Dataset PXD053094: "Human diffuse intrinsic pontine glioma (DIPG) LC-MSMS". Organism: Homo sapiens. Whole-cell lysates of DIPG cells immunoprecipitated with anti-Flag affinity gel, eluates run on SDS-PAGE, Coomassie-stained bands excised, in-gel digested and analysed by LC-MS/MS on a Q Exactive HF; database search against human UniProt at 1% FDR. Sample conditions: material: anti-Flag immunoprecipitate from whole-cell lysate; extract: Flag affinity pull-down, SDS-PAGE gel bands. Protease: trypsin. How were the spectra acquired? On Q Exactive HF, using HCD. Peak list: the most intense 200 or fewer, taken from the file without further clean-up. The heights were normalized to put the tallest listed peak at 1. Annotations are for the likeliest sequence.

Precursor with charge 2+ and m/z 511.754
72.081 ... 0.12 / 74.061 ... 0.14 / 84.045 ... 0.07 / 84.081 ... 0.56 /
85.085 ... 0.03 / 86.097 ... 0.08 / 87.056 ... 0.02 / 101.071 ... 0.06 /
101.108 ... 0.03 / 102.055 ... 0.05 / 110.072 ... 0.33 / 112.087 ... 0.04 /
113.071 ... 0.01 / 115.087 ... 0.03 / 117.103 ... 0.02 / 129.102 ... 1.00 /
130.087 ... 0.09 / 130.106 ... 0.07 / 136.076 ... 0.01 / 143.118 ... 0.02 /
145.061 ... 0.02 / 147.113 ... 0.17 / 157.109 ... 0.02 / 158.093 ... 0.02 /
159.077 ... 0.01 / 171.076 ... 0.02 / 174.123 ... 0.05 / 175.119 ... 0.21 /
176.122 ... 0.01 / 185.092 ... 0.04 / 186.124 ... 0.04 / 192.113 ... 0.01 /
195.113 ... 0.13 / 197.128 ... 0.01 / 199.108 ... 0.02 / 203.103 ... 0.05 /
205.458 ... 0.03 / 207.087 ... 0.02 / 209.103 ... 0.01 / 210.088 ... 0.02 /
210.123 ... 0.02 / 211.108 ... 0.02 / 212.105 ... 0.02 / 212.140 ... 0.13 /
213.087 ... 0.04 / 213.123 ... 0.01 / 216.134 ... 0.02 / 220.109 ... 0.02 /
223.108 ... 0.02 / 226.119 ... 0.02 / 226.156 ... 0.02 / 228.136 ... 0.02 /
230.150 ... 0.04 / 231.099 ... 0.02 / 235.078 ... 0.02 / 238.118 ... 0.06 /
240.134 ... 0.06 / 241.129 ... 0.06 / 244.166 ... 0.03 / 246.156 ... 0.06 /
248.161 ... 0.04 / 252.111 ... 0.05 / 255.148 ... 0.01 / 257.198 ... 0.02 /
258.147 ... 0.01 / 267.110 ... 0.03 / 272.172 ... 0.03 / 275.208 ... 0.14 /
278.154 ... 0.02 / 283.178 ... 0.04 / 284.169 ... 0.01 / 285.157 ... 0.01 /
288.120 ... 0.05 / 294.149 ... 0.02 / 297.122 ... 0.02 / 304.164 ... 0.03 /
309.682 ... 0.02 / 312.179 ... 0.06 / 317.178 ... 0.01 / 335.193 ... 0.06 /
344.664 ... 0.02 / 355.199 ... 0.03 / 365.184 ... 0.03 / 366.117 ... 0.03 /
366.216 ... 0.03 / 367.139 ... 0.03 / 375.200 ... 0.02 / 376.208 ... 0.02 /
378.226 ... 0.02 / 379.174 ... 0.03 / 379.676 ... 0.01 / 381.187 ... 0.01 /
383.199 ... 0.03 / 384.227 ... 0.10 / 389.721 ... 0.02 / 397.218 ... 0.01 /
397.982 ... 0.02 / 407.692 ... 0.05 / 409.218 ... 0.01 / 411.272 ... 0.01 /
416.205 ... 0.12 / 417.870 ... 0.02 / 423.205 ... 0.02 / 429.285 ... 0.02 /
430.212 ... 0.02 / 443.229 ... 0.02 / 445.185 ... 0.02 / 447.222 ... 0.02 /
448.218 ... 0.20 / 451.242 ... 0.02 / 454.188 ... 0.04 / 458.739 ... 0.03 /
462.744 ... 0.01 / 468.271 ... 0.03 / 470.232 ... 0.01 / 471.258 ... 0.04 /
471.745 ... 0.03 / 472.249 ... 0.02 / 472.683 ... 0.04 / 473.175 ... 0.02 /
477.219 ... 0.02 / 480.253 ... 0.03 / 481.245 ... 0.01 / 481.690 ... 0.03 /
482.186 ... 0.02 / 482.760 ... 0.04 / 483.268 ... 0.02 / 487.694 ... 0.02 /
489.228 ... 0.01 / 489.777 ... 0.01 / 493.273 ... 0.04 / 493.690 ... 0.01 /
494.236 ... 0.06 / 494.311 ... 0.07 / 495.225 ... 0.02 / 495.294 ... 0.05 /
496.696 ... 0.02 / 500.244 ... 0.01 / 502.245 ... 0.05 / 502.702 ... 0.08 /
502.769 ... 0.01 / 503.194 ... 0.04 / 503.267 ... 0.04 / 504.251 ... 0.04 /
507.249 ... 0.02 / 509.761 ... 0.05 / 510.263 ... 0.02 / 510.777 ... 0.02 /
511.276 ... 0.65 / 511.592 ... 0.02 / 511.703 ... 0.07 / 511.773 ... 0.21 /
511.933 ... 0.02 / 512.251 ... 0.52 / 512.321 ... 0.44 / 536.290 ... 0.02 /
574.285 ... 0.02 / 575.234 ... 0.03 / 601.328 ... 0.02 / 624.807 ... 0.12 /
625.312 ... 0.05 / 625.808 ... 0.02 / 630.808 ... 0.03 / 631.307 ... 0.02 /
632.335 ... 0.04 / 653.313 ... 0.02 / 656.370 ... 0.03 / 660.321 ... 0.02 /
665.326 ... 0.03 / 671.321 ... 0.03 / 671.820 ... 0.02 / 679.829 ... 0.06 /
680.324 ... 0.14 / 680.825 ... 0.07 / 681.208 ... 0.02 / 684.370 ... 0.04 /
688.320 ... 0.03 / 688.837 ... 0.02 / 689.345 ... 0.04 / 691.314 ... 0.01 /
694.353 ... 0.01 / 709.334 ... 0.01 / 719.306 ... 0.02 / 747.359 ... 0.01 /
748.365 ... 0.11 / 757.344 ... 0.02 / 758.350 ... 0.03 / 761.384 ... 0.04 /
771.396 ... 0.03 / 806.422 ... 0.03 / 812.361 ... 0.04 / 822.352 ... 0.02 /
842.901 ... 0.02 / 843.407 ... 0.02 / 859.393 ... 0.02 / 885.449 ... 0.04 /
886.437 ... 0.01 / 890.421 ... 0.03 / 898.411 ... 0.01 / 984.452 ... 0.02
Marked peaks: 129.102 is y1-H2O; 84.081 is immonium K-NH3; 110.072 is immonium H; 147.113 is y1; 74.061 is immonium T; 130.087 is y1-NH3; 86.097 is immonium L/I; 130.106 is y1-H2O M+1; 335.193 is y3; 252.111 is b2; 288.120 is b5++; 248.161 is y2; 885.449 is y8; 230.150 is y2-H2O; 575.234 is b5; 688.320 is b6; 771.396 is y7; 85.085 is immonium K-NH3 M+1; 656.370 is y6; 101.108 is immonium K; 379.174 is b7-H2O++; 367.139 is b3; 443.229 is y8++; 757.344 is b7-H2O; 344.664 is b6++; 87.056 is immonium N; 660.321 is a6; 379.676 is b7-H2O++ M+1; 317.178 is y3-H2O
Proposed peptides:
- HNDHALSTK (prob. 99%)
Calculated mass: 1021.4941 Da
Explained intensity: 29%
Species: Homo sapiens